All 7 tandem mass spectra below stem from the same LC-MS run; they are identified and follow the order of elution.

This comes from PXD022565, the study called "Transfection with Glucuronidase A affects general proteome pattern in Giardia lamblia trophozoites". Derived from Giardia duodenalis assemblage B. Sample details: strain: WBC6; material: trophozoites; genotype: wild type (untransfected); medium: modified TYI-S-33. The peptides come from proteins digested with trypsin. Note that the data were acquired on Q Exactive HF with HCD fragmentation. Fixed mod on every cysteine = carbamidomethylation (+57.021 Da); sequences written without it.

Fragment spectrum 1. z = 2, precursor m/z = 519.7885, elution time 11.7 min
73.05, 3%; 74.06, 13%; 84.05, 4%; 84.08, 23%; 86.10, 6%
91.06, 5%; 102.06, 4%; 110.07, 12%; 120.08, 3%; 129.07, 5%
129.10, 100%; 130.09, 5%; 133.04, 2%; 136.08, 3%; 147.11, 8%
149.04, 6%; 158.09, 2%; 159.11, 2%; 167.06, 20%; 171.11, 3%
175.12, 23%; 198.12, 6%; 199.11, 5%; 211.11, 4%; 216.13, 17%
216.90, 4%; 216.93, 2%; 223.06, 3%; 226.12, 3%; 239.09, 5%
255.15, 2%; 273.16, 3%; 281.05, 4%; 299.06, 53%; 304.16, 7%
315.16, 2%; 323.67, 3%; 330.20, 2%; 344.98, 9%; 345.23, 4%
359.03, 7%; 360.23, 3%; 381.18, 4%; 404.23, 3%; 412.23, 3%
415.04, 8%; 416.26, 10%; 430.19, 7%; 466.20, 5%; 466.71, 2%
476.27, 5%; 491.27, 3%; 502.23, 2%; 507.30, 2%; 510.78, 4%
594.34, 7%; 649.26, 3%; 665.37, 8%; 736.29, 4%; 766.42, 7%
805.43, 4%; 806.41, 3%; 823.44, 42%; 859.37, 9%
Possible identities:
* SKGTASFGKR - 0.99
Annotated peaks:
73.05, 3% = ?; 74.06, 13% = imm. T; 84.05, 4% = ?; 84.08, 23% = imm. K-NH3; 86.10, 6% = ?
91.06, 5% = ?; 102.06, 4% = ?; 110.07, 12% = ?; 120.08, 3% = imm. F; 129.07, 5% = ?
129.10, 100% = ?; 130.09, 5% = ?; 133.04, 2% = ?; 136.08, 3% = ?; 147.11, 8% = ?
149.04, 6% = ?; 158.09, 2% = y(1)-NH3; 159.11, 2% = ?; 167.06, 20% = ?; 171.11, 3% = ?
175.12, 23% = y(1); 198.12, 6% = b(2)-H2O; 199.11, 5% = b(2)-NH3; 211.11, 4% = ?; 216.13, 17% = b(2)
216.90, 4% = ?; 216.93, 2% = ?; 223.06, 3% = ?; 226.12, 3% = ?; 239.09, 5% = ?
255.15, 2% = b(3)-H2O; 273.16, 3% = b(3); 281.05, 4% = ?; 299.06, 53% = ?; 304.16, 7% = ?
315.16, 2% = ?; 323.67, 3% = ?; 330.20, 2% = ?; 344.98, 9% = ?; 345.23, 4% = ?
359.03, 7% = ?; 360.23, 3% = y(3); 381.18, 4% = ?; 404.23, 3% = ?; 412.23, 3% = y(8) 2+
415.04, 8% = ?; 416.26, 10% = ?; 430.19, 7% = ?; 466.20, 5% = ?; 466.71, 2% = ?
476.27, 5% = y(9) 2+; 491.27, 3% = ?; 502.23, 2% = ?; 507.30, 2% = y(4); 510.78, 4% = ?
594.34, 7% = y(5); 649.26, 3% = ?; 665.37, 8% = y(6); 736.29, 4% = ?; 766.42, 7% = y(7)
805.43, 4% = y(8)-H2O; 806.41, 3% = y(8)-NH3; 823.44, 42% = y(8); 859.37, 9% = ?

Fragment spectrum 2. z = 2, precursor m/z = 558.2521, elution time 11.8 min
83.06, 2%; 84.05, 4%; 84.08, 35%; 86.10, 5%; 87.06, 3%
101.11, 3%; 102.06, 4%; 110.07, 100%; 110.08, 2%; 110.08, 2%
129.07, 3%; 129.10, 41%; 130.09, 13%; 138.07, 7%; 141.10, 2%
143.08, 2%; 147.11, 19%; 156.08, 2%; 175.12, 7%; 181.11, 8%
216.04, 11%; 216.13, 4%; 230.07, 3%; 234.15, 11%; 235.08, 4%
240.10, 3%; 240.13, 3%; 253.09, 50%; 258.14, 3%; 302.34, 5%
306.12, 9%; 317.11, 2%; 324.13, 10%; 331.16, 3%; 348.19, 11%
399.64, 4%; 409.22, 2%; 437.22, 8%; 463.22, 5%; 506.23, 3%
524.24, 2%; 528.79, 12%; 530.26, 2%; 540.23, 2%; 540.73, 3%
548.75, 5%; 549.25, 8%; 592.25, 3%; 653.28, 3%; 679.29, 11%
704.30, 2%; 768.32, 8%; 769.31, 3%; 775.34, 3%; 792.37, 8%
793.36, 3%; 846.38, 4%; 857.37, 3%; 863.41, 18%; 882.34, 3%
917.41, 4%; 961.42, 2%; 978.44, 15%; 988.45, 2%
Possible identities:
* HDALSEDNSK - 0.99
Annotated peaks:
83.06, 2% = ?; 84.05, 4% = imm. E-H2O; 84.08, 35% = imm. K-NH3; 86.10, 5% = imm. L/I; 87.06, 3% = imm. N
101.11, 3% = imm. K; 102.06, 4% = imm. E; 110.07, 100% = imm. H; 110.08, 2% = ?; 110.08, 2% = ?
129.07, 3% = ?; 129.10, 41% = y(1)-H2O; 130.09, 13% = y(1)-NH3; 138.07, 7% = ?; 141.10, 2% = ?
143.08, 2% = ?; 147.11, 19% = y(1); 156.08, 2% = ?; 175.12, 7% = ?; 181.11, 8% = ?
216.04, 11% = ?; 216.13, 4% = y(2)-H2O; 230.07, 3% = ?; 234.15, 11% = y(2); 235.08, 4% = b(2)-H2O
240.10, 3% = ?; 240.13, 3% = ?; 253.09, 50% = b(2); 258.14, 3% = ?; 302.34, 5% = ?
306.12, 9% = b(3)-H2O; 317.11, 2% = DNS internal; 324.13, 10% = b(3); 331.16, 3% = y(3)-NH3; 348.19, 11% = y(3)
399.64, 4% = ?; 409.22, 2% = ?; 437.22, 8% = b(4); 463.22, 5% = y(4); 506.23, 3% = ?
524.24, 2% = b(5); 528.79, 12% = ?; 530.26, 2% = ?; 540.23, 2% = ?; 540.73, 3% = ?
548.75, 5% = ?; 549.25, 8% = prec-H2O 2+; 592.25, 3% = y(5); 653.28, 3% = ?; 679.29, 11% = y(6)
704.30, 2% = ?; 768.32, 8% = b(7); 769.31, 3% = ?; 775.34, 3% = y(7)-NH3; 792.37, 8% = y(7)
793.36, 3% = ?; 846.38, 4% = y(8)-NH3; 857.37, 3% = ?; 863.41, 18% = y(8); 882.34, 3% = ?
917.41, 4% = ?; 961.42, 2% = y(9)-NH3; 978.44, 15% = y(9); 988.45, 2% = ?

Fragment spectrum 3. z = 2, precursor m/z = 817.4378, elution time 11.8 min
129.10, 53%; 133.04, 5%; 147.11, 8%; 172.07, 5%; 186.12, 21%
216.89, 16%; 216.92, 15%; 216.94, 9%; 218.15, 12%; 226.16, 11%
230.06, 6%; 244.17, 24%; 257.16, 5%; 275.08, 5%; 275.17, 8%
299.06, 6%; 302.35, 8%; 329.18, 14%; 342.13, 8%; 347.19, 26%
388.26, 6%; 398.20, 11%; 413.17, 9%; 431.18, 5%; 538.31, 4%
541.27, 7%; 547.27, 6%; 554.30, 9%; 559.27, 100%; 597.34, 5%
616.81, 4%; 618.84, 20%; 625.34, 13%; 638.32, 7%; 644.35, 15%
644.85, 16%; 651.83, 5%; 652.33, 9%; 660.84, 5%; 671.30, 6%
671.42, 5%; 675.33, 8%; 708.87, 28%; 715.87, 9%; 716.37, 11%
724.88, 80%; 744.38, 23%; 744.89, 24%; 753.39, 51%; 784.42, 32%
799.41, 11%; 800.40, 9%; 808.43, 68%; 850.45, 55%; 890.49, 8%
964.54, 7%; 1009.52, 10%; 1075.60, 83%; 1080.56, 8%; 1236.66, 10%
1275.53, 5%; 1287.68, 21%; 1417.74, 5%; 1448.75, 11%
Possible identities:
* GKPDRAPQPKPDEAK - 0.99
Annotated peaks:
129.10, 53% = y(1)-H2O; 133.04, 5% = ?; 147.11, 8% = y(1); 172.07, 5% = ?; 186.12, 21% = b(2)
216.89, 16% = ?; 216.92, 15% = ?; 216.94, 9% = ?; 218.15, 12% = y(2); 226.16, 11% = KP internal
230.06, 6% = ?; 244.17, 24% = ?; 257.16, 5% = ?; 275.08, 5% = ?; 275.17, 8% = ?
299.06, 6% = ?; 302.35, 8% = ?; 329.18, 14% = y(3)-H2O; 342.13, 8% = PDE internal; 347.19, 26% = y(3)
388.26, 6% = ?; 398.20, 11% = b(4); 413.17, 9% = PDEA internal; 431.18, 5% = ?; 538.31, 4% = b(10) 2+
541.27, 7% = y(5)-H2O; 547.27, 6% = ?; 554.30, 9% = b(5); 559.27, 100% = y(5); 597.34, 5% = a(6)
616.81, 4% = ?; 618.84, 20% = y(11) 2+; 625.34, 13% = b(6); 638.32, 7% = PKPDEA internal; 644.35, 15% = b(12) 2+
644.85, 16% = b(12) 2+ isotope; 651.83, 5% = ?; 652.33, 9% = ?; 660.84, 5% = ?; 671.30, 6% = ?
671.42, 5% = ?; 675.33, 8% = ?; 708.87, 28% = b(13) 2+; 715.87, 9% = y(13)-H2O 2+; 716.37, 11% = y(13)-NH3 2+
724.88, 80% = y(13) 2+; 744.38, 23% = b(14) 2+; 744.89, 24% = b(14) 2+ isotope; 753.39, 51% = ?; 784.42, 32% = y(7)
799.41, 11% = ?; 800.40, 9% = ?; 808.43, 68% = prec-H2O 2+; 850.45, 55% = b(8); 890.49, 8% = ?
964.54, 7% = ?; 1009.52, 10% = y(9); 1075.60, 83% = b(10); 1080.56, 8% = y(10); 1236.66, 10% = y(11)
1275.53, 5% = ?; 1287.68, 21% = b(12); 1417.74, 5% = ?; 1448.75, 11% = y(13)

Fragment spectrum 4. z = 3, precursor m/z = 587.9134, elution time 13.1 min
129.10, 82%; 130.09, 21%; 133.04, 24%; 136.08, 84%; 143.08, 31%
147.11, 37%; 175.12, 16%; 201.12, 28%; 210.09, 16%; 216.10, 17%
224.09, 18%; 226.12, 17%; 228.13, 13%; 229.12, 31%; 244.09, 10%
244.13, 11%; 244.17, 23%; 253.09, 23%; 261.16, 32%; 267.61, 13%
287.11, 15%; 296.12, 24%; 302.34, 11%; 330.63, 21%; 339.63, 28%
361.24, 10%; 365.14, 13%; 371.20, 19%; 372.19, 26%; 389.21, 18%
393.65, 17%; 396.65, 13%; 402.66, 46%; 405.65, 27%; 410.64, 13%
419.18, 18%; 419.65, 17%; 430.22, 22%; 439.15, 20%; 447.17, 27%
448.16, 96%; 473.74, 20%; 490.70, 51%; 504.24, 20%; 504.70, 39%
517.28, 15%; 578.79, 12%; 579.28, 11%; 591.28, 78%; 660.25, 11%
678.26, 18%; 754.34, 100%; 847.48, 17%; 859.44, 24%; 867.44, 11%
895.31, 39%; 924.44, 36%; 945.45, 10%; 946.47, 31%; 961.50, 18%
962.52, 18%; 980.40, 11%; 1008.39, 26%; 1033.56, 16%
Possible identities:
* HDGHSGSCGLYSDQNK - 0.99
Annotated peaks:
129.10, 82% = y(1)-H2O; 130.09, 21% = y(1)-NH3; 133.04, 24% = imm. C(cam); 136.08, 84% = imm. Y; 143.08, 31% = ?
147.11, 37% = y(1); 175.12, 16% = ?; 201.12, 28% = ?; 210.09, 16% = ?; 216.10, 17% = DQ-CO internal
224.09, 18% = b(4) 2+; 226.12, 17% = ?; 228.13, 13% = ?; 229.12, 31% = ?; 244.09, 10% = DQ internal
244.13, 11% = y(2)-NH3; 244.17, 23% = ?; 253.09, 23% = b(2); 261.16, 32% = y(2); 267.61, 13% = b(5) 2+
287.11, 15% = b(6)-H2O 2+; 296.12, 24% = b(6) 2+; 302.34, 11% = ?; 330.63, 21% = b(7)-H2O 2+; 339.63, 28% = b(7) 2+
361.24, 10% = ?; 365.14, 13% = ?; 371.20, 19% = y(3)-H2O; 372.19, 26% = y(3)-NH3; 389.21, 18% = y(3)
393.65, 17% = ?; 396.65, 13% = ?; 402.66, 46% = ?; 405.65, 27% = ?; 410.64, 13% = b(8)-H2O 2+
419.18, 18% = a(4); 419.65, 17% = b(8) 2+; 430.22, 22% = ?; 439.15, 20% = b(9)-H2O 2+; 447.17, 27% = b(4)
448.16, 96% = b(9) 2+; 473.74, 20% = ?; 490.70, 51% = ?; 504.24, 20% = y(4); 504.70, 39% = b(10) 2+
517.28, 15% = ?; 578.79, 12% = ?; 579.28, 11% = ?; 591.28, 78% = y(5); 660.25, 11% = b(7)-H2O
678.26, 18% = b(7); 754.34, 100% = y(6); 847.48, 17% = ?; 859.44, 24% = ?; 867.44, 11% = ?
895.31, 39% = b(9); 924.44, 36% = y(8); 945.45, 10% = ?; 946.47, 31% = ?; 961.50, 18% = ?
962.52, 18% = ?; 980.40, 11% = a(10); 1008.39, 26% = b(10); 1033.56, 16% = ?

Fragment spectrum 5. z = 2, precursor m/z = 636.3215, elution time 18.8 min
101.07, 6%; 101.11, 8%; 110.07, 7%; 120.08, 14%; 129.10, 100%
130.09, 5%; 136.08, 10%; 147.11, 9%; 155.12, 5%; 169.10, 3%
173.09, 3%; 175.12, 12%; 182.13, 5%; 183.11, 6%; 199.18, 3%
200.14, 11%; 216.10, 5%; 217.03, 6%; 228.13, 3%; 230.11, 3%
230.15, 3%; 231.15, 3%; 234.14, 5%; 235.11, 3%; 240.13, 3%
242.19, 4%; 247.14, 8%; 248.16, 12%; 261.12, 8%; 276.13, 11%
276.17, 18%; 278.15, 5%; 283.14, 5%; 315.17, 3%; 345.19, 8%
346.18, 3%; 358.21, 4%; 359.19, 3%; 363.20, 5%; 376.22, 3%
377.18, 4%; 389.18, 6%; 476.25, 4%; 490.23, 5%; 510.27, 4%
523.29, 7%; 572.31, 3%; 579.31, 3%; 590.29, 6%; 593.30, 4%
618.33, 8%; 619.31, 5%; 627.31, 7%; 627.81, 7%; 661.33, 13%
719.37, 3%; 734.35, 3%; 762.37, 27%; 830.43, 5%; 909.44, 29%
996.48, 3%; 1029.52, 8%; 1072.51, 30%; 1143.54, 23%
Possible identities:
* KAYFTANAETR - 0.99
Annotated peaks:
101.07, 6% = ?; 101.11, 8% = a(1); 110.07, 7% = ?; 120.08, 14% = imm. F; 129.10, 100% = ?
130.09, 5% = ?; 136.08, 10% = imm. Y; 147.11, 9% = ?; 155.12, 5% = ?; 169.10, 3% = ?
173.09, 3% = TA internal; 175.12, 12% = y(1); 182.13, 5% = b(2)-H2O; 183.11, 6% = b(2)-NH3; 199.18, 3% = ?
200.14, 11% = b(2); 216.10, 5% = ?; 217.03, 6% = ?; 228.13, 3% = ?; 230.11, 3% = ?
230.15, 3% = ?; 231.15, 3% = ?; 234.14, 5% = ?; 235.11, 3% = AY internal; 240.13, 3% = ?
242.19, 4% = ?; 247.14, 8% = ?; 248.16, 12% = ?; 261.12, 8% = ?; 276.13, 11% = ?
276.17, 18% = y(2); 278.15, 5% = ?; 283.14, 5% = ?; 315.17, 3% = ?; 345.19, 8% = b(3)-H2O
346.18, 3% = b(3)-NH3; 358.21, 4% = ?; 359.19, 3% = ?; 363.20, 5% = b(3); 376.22, 3% = ?
377.18, 4% = ?; 389.18, 6% = ?; 476.25, 4% = y(4); 490.23, 5% = b(9)-NH3 2+; 510.27, 4% = b(4)
523.29, 7% = ?; 572.31, 3% = ?; 579.31, 3% = ?; 590.29, 6% = y(5); 593.30, 4% = b(5)-H2O
618.33, 8% = ?; 619.31, 5% = ?; 627.31, 7% = ?; 627.81, 7% = prec-NH3 2+; 661.33, 13% = y(6)
719.37, 3% = ?; 734.35, 3% = ?; 762.37, 27% = y(7); 830.43, 5% = ?; 909.44, 29% = y(8)
996.48, 3% = b(9); 1029.52, 8% = ?; 1072.51, 30% = y(9); 1143.54, 23% = y(10)

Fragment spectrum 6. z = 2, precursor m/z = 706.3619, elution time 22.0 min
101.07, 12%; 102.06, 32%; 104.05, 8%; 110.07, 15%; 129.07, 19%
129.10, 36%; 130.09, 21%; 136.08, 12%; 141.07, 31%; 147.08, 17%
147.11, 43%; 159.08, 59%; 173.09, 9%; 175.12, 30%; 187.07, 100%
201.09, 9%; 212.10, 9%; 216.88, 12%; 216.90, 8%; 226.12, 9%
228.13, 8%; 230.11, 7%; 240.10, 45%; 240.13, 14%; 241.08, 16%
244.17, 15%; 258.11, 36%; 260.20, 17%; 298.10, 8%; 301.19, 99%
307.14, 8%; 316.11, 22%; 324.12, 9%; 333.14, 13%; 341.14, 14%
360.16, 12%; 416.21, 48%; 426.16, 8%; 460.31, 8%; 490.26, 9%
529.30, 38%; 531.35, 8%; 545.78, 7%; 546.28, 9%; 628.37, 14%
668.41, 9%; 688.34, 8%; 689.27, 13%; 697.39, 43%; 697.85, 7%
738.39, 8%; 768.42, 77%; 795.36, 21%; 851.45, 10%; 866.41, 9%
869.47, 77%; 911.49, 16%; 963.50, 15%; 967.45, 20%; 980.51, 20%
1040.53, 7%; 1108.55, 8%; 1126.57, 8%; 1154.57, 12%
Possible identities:
* GSLNENEHASILK - 0.90
Annotated peaks:
101.07, 12% = ?; 102.06, 32% = imm. E; 104.05, 8% = ?; 110.07, 15% = imm. H; 129.07, 19% = ?
129.10, 36% = y(1)-H2O; 130.09, 21% = y(1)-NH3; 136.08, 12% = ?; 141.07, 31% = ?; 147.08, 17% = ?
147.11, 43% = y(1); 159.08, 59% = ?; 173.09, 9% = ?; 175.12, 30% = ?; 187.07, 100% = ?
201.09, 9% = ?; 212.10, 9% = ?; 216.88, 12% = ?; 216.90, 8% = ?; 226.12, 9% = ?
228.13, 8% = ?; 230.11, 7% = ?; 240.10, 45% = ?; 240.13, 14% = b(3)-H2O; 241.08, 16% = ?
244.17, 15% = ?; 258.11, 36% = ?; 260.20, 17% = y(2); 298.10, 8% = ?; 301.19, 99% = ?
307.14, 8% = ?; 316.11, 22% = ?; 324.12, 9% = ?; 333.14, 13% = ?; 341.14, 14% = ?
360.16, 12% = ?; 416.21, 48% = ?; 426.16, 8% = ?; 460.31, 8% = y(4); 490.26, 9% = ?
529.30, 38% = ?; 531.35, 8% = y(5); 545.78, 7% = ?; 546.28, 9% = ?; 628.37, 14% = ?
668.41, 9% = y(6); 688.34, 8% = ?; 689.27, 13% = ?; 697.39, 43% = ?; 697.85, 7% = prec-NH3 2+
738.39, 8% = ?; 768.42, 77% = ?; 795.36, 21% = ?; 851.45, 10% = ?; 866.41, 9% = ?
869.47, 77% = ?; 911.49, 16% = y(8); 963.50, 15% = ?; 967.45, 20% = ?; 980.51, 20% = ?
1040.53, 7% = y(9); 1108.55, 8% = ?; 1126.57, 8% = ?; 1154.57, 12% = y(10)

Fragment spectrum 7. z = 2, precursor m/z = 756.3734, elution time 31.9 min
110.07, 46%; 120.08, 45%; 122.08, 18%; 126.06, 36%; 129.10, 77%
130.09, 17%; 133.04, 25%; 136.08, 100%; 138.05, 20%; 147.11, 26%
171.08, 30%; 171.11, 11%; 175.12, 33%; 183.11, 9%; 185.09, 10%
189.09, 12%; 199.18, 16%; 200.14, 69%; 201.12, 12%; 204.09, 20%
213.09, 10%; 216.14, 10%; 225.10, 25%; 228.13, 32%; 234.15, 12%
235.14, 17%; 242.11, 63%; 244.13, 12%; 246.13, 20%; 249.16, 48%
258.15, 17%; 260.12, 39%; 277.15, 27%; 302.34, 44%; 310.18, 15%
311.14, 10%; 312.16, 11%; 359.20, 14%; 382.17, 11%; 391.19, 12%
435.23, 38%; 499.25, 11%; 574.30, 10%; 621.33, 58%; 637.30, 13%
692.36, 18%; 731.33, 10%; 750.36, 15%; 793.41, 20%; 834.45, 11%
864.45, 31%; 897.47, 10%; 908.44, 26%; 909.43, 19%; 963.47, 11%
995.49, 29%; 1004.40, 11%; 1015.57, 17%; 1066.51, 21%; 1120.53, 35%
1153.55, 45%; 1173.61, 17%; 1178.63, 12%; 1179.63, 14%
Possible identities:
* TSAVSAMATAPDVYK - 0.99
Annotated peaks:
110.07, 46% = ?; 120.08, 45% = ?; 122.08, 18% = ?; 126.06, 36% = ?; 129.10, 77% = y(1)-H2O
130.09, 17% = y(1)-NH3; 133.04, 25% = ?; 136.08, 100% = imm. Y; 138.05, 20% = ?; 147.11, 26% = y(1)
171.08, 30% = b(2)-H2O; 171.11, 11% = ?; 175.12, 33% = ?; 183.11, 9% = ?; 185.09, 10% = ?
189.09, 12% = b(2); 199.18, 16% = ?; 200.14, 69% = ?; 201.12, 12% = ?; 204.09, 20% = ?
213.09, 10% = ?; 216.14, 10% = ?; 225.10, 25% = ?; 228.13, 32% = ?; 234.15, 12% = ?
235.14, 17% = ?; 242.11, 63% = b(3)-H2O; 244.13, 12% = ATA internal; 246.13, 20% = ?; 249.16, 48% = ?
258.15, 17% = SAV internal; 260.12, 39% = b(3); 277.15, 27% = ?; 302.34, 44% = ?; 310.18, 15% = y(2)
311.14, 10% = ?; 312.16, 11% = PDV internal; 359.20, 14% = b(4); 382.17, 11% = ?; 391.19, 12% = ?
435.23, 38% = ?; 499.25, 11% = b(6)-H2O; 574.30, 10% = ?; 621.33, 58% = y(5); 637.30, 13% = ?
692.36, 18% = y(6); 731.33, 10% = ?; 750.36, 15% = ?; 793.41, 20% = y(7); 834.45, 11% = ?
864.45, 31% = y(8); 897.47, 10% = ?; 908.44, 26% = ?; 909.43, 19% = ?; 963.47, 11% = ?
995.49, 29% = y(9); 1004.40, 11% = ?; 1015.57, 17% = ?; 1066.51, 21% = ?; 1120.53, 35% = ?
1153.55, 45% = y(11); 1173.61, 17% = ?; 1178.63, 12% = ?; 1179.63, 14% = ?